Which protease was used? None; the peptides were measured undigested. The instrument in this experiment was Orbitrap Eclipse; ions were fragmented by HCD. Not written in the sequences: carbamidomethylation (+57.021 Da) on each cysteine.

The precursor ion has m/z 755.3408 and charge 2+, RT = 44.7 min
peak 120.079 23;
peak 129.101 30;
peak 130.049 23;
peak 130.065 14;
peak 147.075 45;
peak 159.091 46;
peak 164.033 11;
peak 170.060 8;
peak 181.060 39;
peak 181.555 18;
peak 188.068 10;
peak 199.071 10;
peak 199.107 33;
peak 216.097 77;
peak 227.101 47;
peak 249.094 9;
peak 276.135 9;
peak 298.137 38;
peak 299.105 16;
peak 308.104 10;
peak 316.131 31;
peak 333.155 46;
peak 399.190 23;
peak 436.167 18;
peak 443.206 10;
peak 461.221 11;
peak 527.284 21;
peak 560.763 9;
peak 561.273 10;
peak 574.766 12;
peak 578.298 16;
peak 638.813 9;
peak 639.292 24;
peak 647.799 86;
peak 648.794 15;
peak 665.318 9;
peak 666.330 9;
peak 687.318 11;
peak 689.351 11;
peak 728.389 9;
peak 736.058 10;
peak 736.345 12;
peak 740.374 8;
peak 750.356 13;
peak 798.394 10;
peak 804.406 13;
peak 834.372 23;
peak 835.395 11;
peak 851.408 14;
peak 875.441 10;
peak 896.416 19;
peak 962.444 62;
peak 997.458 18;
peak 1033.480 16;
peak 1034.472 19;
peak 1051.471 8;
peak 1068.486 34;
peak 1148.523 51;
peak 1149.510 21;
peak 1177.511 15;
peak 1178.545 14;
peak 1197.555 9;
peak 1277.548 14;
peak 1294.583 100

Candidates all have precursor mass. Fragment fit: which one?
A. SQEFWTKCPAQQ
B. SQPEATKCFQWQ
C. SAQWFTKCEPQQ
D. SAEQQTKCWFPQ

Selected: B, SQPEATKCFQWQ. Looking at matched b and y ions, we get 4 for A, 11 for B, 1 for C and 1 for D.

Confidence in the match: high, 99%
Ions assigned:
  147.075 y1
  333.155 y2
  461.221 y3
  896.416 y6
  997.458 y7
  1068.486 y8
  1197.555 y9
  1294.583 y10
  647.799 y10²⁺
  216.097 b2
  1177.511 b10
  130.049 y1-NH3
  316.131 y2-NH3
  443.206 y3-H2O
  1051.471 y8-NH3
  1277.548 y10-NH3
  639.292 y10-NH3²⁺
  199.071 b2-NH3
  199.107 internal PE-CO
  227.101 internal PE
  276.135 internal FQ
  298.137 internal PEA
  308.104 internal CF
  436.167 internal CFQ
  527.284 internal PEATK
  120.079 imm(F)
  159.091 imm(W)